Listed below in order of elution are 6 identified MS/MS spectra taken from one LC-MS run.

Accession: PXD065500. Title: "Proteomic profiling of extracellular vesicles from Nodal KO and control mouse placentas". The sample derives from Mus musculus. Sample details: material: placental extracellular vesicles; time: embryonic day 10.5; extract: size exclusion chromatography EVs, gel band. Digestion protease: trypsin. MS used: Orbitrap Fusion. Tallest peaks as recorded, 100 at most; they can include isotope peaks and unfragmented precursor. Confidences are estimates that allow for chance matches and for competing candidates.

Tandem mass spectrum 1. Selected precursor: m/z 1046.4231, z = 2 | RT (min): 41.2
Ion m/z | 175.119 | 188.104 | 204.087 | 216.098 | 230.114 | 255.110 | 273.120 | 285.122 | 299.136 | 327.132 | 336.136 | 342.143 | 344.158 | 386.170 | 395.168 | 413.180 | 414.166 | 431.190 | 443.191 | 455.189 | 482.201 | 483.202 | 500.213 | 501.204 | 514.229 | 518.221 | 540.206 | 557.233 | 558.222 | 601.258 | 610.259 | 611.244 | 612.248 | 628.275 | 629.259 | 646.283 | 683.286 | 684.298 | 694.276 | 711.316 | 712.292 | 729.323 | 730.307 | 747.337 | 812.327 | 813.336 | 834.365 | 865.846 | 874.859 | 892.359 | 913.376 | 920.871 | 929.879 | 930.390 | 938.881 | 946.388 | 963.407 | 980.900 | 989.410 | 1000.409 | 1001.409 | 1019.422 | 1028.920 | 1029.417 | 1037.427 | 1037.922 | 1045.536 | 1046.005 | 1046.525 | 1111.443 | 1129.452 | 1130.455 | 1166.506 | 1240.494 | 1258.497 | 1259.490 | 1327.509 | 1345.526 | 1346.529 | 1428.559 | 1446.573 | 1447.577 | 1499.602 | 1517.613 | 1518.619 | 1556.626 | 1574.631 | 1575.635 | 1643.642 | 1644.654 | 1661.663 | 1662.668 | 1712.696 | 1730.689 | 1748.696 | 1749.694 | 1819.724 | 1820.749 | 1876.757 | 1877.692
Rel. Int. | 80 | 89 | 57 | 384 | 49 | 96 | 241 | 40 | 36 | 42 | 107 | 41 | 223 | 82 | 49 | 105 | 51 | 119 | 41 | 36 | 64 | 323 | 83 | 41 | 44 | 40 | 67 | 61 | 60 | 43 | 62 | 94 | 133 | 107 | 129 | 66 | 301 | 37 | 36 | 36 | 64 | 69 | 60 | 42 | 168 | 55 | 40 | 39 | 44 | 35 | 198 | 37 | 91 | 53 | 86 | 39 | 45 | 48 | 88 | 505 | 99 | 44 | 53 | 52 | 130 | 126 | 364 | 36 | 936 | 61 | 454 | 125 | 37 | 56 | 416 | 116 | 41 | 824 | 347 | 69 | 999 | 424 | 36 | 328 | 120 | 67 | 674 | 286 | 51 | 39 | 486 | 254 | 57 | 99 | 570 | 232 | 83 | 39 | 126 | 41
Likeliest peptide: NTGASSGATSEESTEAEFC[+58.0055]R - fairly high
Assignments: y1 (175.119) | a2 (188.104) | b2 (216.098) | int TGA (230.114) | b3-H2O (255.110) | b3 (273.120) | b4-NH3 (327.132) | y2 (336.136) | b4 (344.158) | b5-H2O (413.180) | b5-NH3 (414.166) | b5 (431.190) | y3 (483.202) | b6-H2O (500.213) | b6 (518.221) | b7-H2O (557.233) | b7-NH3 (558.222) | y4 (612.248) | b8-H2O (628.275) | b8-NH3 (629.259) | b8 (646.283) | y5 (683.286) | y5 13C (684.298) | b9-H2O (729.323) | b9-NH3 (730.307) | b9 (747.337) | y6 (812.327) | y6 13C (813.336) | b10 (834.365) | y16-H2O++ (865.846) | y16++ (874.859) | y7 (913.376) | y18-H2O++ (929.879) | y18-H2O++ 13C (930.390) | y18++ (938.881) | b11-NH3 (946.388) | b11 (963.407) | y19-NH3++ (980.900) | y19++ (989.410) | y8 (1000.409) | y8 13C (1001.409) | precursor-H2O++ (1037.427) | precursor-H2O++ 13C (1037.922) | y9-H2O (1111.443) | y9 (1129.452) | y9 13C (1130.455) | y10-H2O (1240.494) | y10 (1258.497) | y10 13C (1259.490) | y11-H2O (1327.509) | y11 (1345.526) | y11 13C (1346.529) | y12-H2O (1428.559) | y12 (1446.573) | y12 13C (1447.577) | y13-H2O (1499.602) | y13 (1517.613) | y13 13C (1518.619) | y14-H2O (1556.626) | y14 (1574.631) | y14 13C (1575.635) | y15-H2O (1643.642) | y15-H2O 13C (1644.654) | y15 (1661.663) | y15 13C (1662.668) | y16-H2O (1730.689) | y16 (1748.696) | y16 13C (1749.694) | y17 (1819.724) | y17 13C (1820.749) | y18 (1876.757)

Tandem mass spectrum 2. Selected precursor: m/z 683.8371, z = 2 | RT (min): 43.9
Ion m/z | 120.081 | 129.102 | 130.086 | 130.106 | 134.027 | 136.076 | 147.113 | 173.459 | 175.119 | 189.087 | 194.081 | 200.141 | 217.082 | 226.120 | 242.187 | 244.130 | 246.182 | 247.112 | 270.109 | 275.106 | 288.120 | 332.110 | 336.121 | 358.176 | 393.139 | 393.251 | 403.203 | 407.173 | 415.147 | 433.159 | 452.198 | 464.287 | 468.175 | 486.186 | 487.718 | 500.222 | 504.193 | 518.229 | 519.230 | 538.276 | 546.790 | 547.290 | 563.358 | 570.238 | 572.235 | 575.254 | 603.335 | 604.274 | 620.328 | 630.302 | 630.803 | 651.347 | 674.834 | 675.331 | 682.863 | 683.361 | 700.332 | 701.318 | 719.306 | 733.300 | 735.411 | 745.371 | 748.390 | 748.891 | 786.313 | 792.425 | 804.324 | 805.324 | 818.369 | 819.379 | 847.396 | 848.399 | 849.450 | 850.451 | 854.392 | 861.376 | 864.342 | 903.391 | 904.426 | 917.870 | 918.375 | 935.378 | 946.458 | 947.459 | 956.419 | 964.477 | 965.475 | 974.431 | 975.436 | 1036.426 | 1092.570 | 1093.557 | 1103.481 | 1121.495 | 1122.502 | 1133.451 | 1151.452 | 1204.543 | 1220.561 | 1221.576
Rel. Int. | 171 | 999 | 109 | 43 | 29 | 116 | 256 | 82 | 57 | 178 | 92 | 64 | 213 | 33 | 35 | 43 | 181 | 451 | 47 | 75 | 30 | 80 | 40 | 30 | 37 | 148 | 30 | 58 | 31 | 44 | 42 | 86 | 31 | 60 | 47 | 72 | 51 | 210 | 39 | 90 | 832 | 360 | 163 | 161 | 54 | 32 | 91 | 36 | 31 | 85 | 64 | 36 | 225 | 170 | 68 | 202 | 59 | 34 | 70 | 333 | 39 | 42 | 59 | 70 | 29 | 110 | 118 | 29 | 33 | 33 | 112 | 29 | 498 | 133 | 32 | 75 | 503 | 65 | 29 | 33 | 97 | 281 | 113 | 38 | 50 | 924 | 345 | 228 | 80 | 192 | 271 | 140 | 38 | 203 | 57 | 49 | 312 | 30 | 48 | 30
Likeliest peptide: C[+58.0055]LKDGGGDVAFVK - fairly high
Assignments: Imm-F (120.081) | y1-H2O (129.102) | y1-NH3 (130.086) | y1-H2O 13C (130.106) | a1 (134.027) | y1 (147.113) | int LK (242.187) | int KD (244.130) | y2 (246.182) | a2 (247.112) | b2 (275.106) | int KDGG (358.176) | y3 (393.251) | b3 (403.203) | b9++ (452.198) | y4 (464.287) | b10++ (487.718) | b4-H2O (500.222) | b4 (518.229) | b4 13C (519.230) | y11-NH3++ (538.276) | y11++ (546.790) | y11++ 13C (547.290) | y5 (563.358) | b5 (575.254) | y12++ (603.335) | precursor-H2O++ (674.834) | precursor-H2O++ 13C (675.331) | y7 (735.411) | b8-H2O (786.313) | y8 (792.425) | b8 (804.324) | b8 13C (805.324) | y9 (849.450) | y9 13C (850.451) | b9 (903.391) | y10-H2O (946.458) | y10-H2O 13C (947.459) | b10-H2O (956.419) | y10 (964.477) | y10 13C (965.475) | b10 (974.431) | b10 13C (975.436) | y11 (1092.570) | y11 13C (1093.557) | b11-H2O (1103.481) | b11 (1121.495) | b11 13C (1122.502) | b12 (1220.561) | b12 13C (1221.576)

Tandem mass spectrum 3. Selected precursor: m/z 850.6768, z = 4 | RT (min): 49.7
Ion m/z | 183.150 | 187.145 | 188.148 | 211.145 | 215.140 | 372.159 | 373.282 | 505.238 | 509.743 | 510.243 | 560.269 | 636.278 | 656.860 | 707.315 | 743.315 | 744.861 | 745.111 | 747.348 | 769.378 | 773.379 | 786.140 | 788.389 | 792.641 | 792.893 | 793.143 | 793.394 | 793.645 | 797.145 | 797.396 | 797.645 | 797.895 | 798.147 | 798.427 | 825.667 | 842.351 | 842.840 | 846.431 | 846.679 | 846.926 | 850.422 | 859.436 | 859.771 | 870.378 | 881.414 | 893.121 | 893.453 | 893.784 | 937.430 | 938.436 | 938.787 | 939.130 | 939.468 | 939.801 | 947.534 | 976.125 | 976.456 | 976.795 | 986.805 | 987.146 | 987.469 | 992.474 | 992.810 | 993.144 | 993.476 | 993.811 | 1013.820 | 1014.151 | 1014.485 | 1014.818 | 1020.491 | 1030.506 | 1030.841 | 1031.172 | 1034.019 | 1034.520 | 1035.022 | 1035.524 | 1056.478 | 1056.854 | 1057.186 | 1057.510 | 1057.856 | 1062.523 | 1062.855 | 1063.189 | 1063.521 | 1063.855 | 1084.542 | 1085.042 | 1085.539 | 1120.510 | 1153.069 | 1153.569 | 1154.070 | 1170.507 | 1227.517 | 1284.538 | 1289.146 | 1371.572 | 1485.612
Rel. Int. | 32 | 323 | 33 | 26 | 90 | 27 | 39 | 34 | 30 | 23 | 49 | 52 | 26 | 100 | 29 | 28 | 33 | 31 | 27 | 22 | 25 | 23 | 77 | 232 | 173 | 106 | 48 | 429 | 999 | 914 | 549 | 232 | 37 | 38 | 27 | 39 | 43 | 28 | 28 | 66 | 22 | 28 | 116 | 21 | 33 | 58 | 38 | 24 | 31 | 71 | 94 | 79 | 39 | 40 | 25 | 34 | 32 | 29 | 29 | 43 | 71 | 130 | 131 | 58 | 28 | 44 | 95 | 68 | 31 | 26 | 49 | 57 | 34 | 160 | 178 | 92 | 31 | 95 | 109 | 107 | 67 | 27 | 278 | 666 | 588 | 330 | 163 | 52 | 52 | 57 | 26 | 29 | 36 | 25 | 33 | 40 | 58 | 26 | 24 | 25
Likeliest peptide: TLPLC[+58.0055]HTASIHTPENREEVHETKTEDLLK - fairly high
Assignments: y3++ (187.145) | b2 (215.140) | int PLC[+58.0055] (372.159) | y3 (373.282) | y11++ (656.860) | y27++++ (797.145) | y27++++ 13C (797.396) | y27++++ 13C2 (797.645) | y27++++ 13C3 (797.895) | precursor-NH3++++ (846.431) | precursor-NH3++++ 13C (846.679) | precursor-NH3++++ 13C2 (846.926) | y22+++ (859.436) | y22+++ 13C (859.771) | y23+++ (893.121) | y23+++ 13C (893.453) | y23+++ 13C2 (893.784) | y24+++ (938.787) | y24+++ 13C (939.130) | y24+++ 13C2 (939.468) | y24+++ 13C3 (939.801) | y8 (947.534) | y25+++ (992.474) | y25+++ 13C (992.810) | y25+++ 13C2 (993.144) | y25+++ 13C3 (993.476) | y17++ (1034.019) | y17++ 13C (1034.520) | y17++ 13C2 (1035.022) | y17++ 13C3 (1035.524) | y27+++ (1062.523) | y27+++ 13C (1062.855) | y27+++ 13C2 (1063.189) | y27+++ 13C3 (1063.521) | y18++ (1084.542) | y18++ 13C (1085.042) | y18++ 13C2 (1085.539) | y19++ (1153.069) | y19++ 13C (1153.569) | y19++ 13C2 (1154.070)

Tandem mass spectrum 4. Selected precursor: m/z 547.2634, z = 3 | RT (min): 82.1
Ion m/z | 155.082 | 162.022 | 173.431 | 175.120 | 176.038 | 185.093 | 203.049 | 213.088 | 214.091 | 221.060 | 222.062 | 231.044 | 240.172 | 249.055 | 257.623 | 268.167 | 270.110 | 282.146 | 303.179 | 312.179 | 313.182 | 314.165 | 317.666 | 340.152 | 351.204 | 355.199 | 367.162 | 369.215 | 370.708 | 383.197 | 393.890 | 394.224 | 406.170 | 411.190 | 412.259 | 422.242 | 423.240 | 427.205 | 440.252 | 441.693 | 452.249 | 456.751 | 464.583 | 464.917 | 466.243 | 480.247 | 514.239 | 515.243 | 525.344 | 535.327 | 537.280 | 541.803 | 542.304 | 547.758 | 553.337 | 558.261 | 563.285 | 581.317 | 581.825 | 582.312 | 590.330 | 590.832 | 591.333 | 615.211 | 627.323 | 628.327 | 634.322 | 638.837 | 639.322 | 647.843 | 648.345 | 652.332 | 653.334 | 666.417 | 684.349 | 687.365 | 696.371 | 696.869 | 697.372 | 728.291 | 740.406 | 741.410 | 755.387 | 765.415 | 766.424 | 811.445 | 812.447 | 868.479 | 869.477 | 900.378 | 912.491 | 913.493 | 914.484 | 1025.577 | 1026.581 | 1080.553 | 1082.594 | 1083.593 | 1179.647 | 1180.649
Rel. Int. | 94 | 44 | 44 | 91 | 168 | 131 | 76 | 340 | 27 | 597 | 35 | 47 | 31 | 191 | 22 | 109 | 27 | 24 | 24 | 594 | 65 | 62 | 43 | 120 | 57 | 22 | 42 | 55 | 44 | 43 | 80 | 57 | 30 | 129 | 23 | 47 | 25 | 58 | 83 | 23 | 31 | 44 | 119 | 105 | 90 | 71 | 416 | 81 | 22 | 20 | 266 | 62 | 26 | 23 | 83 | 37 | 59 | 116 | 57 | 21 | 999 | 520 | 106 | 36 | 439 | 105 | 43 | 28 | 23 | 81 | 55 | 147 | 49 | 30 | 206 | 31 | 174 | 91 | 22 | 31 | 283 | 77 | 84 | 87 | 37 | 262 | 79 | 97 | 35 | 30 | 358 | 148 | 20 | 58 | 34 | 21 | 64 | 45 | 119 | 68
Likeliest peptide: C[+58.0055]SPDPGLTALLSDHR - fairly high
Assignments: int PG (155.082) | y1 (175.120) | int SP (185.093) | int PD (213.088) | int PD 13C (214.091) | a2 (221.060) | a2 13C (222.062) | b2-H2O (231.044) | b2 (249.055) | y4++ (257.623) | int PGL (268.167) | int DPG (270.110) | y2 (312.179) | y2 13C (313.182) | y5++ (314.165) | int PDPG (367.162) | int PGLT (369.215) | y6++ (370.708) | int DPGL (383.197) | y3 (427.205) | int PGLTA (440.252) | y8++ (456.751) | y13+++ (464.583) | y13+++ 13C (464.917) | int PDPGL (480.247) | y4 (514.239) | y4 13C (515.243) | y10++ (541.803) | y10++ 13C (542.304) | int PGLTAL (553.337) | y11++ (590.330) | y11++ 13C (590.832) | y11++ 13C2 (591.333) | b6 (615.211) | y5 (627.323) | y5 13C (628.327) | y12-H2O++ (638.837) | y12++ (647.843) | y12++ 13C (648.345) | y13-H2O++ (687.365) | y13++ (696.371) | y13++ 13C (696.869) | y13++ 13C2 (697.372) | b7 (728.291) | y6 (740.406) | y6 13C (741.410) | y7 (811.445) | y7 13C (812.447) | b9 (900.378) | y8 (912.491) | y8 13C (913.493) | y8 13C2 (914.484) | y9 (1025.577) | y9 13C (1026.581) | y10 (1082.594) | y10 13C (1083.593) | y11 (1179.647) | y11 13C (1180.649)

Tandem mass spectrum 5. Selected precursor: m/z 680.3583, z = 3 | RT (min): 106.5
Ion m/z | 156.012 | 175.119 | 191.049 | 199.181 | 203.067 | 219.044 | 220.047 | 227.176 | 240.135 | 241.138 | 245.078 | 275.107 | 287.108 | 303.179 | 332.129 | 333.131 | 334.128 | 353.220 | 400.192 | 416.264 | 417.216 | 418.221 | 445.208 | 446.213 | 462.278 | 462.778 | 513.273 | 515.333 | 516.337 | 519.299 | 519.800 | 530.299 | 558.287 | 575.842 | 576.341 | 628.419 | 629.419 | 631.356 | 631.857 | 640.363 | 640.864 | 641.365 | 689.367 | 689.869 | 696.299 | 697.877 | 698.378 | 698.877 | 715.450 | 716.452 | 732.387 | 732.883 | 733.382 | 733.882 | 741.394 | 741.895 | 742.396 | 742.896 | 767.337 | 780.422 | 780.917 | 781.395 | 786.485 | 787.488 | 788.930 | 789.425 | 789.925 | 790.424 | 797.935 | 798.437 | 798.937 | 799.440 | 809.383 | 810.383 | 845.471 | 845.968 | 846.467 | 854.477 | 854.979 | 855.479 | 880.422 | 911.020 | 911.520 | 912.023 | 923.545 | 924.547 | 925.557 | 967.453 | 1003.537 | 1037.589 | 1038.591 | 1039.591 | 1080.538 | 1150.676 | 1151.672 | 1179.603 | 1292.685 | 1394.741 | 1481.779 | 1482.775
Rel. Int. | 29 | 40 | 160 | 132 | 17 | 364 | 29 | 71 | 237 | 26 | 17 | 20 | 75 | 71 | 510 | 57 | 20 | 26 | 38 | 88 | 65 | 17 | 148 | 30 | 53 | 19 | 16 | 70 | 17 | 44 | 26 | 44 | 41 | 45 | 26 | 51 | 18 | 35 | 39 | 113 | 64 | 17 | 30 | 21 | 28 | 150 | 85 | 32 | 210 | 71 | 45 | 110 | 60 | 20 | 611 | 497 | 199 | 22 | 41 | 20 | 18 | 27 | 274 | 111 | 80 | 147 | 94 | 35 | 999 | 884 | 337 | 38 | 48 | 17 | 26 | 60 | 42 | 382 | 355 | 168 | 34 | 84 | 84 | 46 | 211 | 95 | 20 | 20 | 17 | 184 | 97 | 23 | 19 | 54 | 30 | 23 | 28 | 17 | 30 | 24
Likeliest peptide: GC[+58.0055]LILSDELNHASLVLGAR - fairly high
Assignments: y1 (175.119) | a2 (191.049) | int LI-CO (199.181) | int SD (203.067) | b2 (219.044) | b2 13C (220.047) | int LI (227.176) | int DE (245.078) | int C[+58.0055]L (275.107) | y3 (303.179) | b3 (332.129) | b3 13C (333.131) | y4 (416.264) | y9++ (462.278) | y9++ 13C (462.778) | y5 (515.333) | y5 13C (516.337) | y10++ (519.299) | y10++ 13C (519.800) | y11++ (575.842) | y11++ 13C (576.341) | y6 (628.419) | y6 13C (629.419) | y12-H2O++ (631.356) | y12-H2O++ 13C (631.857) | y12++ (640.363) | y12++ 13C (640.864) | y12++ 13C2 (641.365) | y13-NH3++ (689.367) | y13-NH3++ 13C (689.869) | y13++ (697.877) | y13++ 13C (698.378) | y13++ 13C2 (698.877) | y7 (715.450) | y7 13C (716.452) | y14-H2O++ (732.387) | y14-NH3++ (732.883) | y14-NH3++ 13C (733.382) | y14-NH3++ 13C2 (733.882) | y14++ (741.394) | y14++ 13C (741.895) | y14++ 13C2 (742.396) | y14++ 13C3 (742.896) | y8 (786.485) | y8 13C (787.488) | y15-H2O++ (788.930) | y15-NH3++ (789.425) | y15-NH3++ 13C (789.925) | y15-NH3++ 13C2 (790.424) | y15++ (797.935) | y15++ 13C (798.437) | y15++ 13C2 (798.937) | y15++ 13C3 (799.440) | y16-H2O++ (845.471) | y16-NH3++ (845.968) | y16-NH3++ 13C (846.467) | y16++ (854.477) | y16++ 13C (854.979) | y16++ 13C2 (855.479) | y17++ (911.020) | y17++ 13C (911.520) | y17++ 13C2 (912.023) | y9 (923.545) | y9 13C (924.547) | y9 13C2 (925.557) | y10 (1037.589) | y10 13C (1038.591) | y10 13C2 (1039.591) | y11 (1150.676) | y11 13C (1151.672) | y13 (1394.741) | y14 (1481.779) | y14 13C (1482.775)

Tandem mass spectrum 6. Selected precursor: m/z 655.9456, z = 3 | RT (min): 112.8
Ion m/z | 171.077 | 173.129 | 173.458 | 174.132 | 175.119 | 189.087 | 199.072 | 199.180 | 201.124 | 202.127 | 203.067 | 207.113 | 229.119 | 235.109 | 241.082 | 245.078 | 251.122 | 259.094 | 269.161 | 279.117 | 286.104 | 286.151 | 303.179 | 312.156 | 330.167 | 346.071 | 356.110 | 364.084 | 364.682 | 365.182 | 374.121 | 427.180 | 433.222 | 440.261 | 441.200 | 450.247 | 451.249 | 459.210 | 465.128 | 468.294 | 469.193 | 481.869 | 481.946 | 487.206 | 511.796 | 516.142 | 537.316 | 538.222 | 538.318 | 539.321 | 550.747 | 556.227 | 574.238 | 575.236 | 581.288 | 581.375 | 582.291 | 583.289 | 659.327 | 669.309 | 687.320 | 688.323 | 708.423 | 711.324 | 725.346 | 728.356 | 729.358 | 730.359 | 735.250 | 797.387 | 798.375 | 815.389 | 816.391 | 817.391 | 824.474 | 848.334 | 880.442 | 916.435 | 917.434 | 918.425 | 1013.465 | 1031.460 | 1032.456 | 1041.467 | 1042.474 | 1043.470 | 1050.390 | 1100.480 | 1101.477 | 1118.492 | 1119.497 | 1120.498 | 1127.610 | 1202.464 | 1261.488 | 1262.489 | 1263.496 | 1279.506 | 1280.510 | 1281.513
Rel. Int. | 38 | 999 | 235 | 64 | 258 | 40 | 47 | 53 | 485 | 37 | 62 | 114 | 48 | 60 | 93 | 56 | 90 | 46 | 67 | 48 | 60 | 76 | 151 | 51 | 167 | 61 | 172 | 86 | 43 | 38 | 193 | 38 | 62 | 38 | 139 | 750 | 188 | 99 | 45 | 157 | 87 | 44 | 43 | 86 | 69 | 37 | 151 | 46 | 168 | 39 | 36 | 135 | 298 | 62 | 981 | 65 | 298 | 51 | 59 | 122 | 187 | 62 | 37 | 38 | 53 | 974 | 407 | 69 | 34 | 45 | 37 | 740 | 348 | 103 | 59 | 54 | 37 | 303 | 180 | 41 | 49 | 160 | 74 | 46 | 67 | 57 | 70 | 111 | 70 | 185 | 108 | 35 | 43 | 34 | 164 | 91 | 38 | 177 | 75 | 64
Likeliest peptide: SLEEDIC[+58.0055]SDTSFMFQR - fairly high
Assignments: int TS-H2O (171.077) | a2 (173.129) | a2 13C (174.132) | y1 (175.119) | int TS (189.087) | b2 (201.124) | b2 13C (202.127) | int SD (203.067) | int SF-CO (207.113) | int DI (229.119) | int SF (235.109) | int EE-H2O (241.082) | int ED (245.078) | int FM-CO (251.122) | int EE (259.094) | int FM (279.117) | y2-NH3 (286.151) | y2 (303.179) | b3-H2O (312.156) | b3 (330.167) | int C[+58.0055]SD-H2O (346.071) | int EED-H2O (356.110) | int C[+58.0055]SD (364.084) | y5++ (364.682) | y5++ 13C (365.182) | int EED (374.121) | y3-NH3 (433.222) | b4-H2O (441.200) | y3 (450.247) | y3 13C (451.249) | b4 (459.210) | int C[+58.0055]SDT (465.128) | int LEED (487.206) | y9-H2O++ (550.747) | b5-H2O (556.227) | b5 (574.238) | b5 13C (575.236) | y4 (581.288) | y4 13C (582.291) | y4 13C2 (583.289) | a6 (659.327) | b6-H2O (669.309) | b6 (687.320) | b6 13C (688.323) | y5-NH3 (711.324) | y5 (728.356) | y5 13C (729.358) | y5 13C2 (730.359) | y6 (815.389) | y6 13C (816.391) | y6 13C2 (817.391) | b7 (848.334) | y7 (916.435) | y7 13C (917.434) | y7 13C2 (918.425) | y8 (1031.460) | y8 13C (1032.456) | b9 (1050.390) | y9-H2O (1100.480) | y9-H2O 13C (1101.477) | y9 (1118.492) | y9 13C (1119.497) | y9 13C2 (1120.498) | y10-H2O (1261.488) | y10-H2O 13C (1262.489) | y10-H2O 13C2 (1263.496) | y10 (1279.506) | y10 13C (1280.510) | y10 13C2 (1281.513)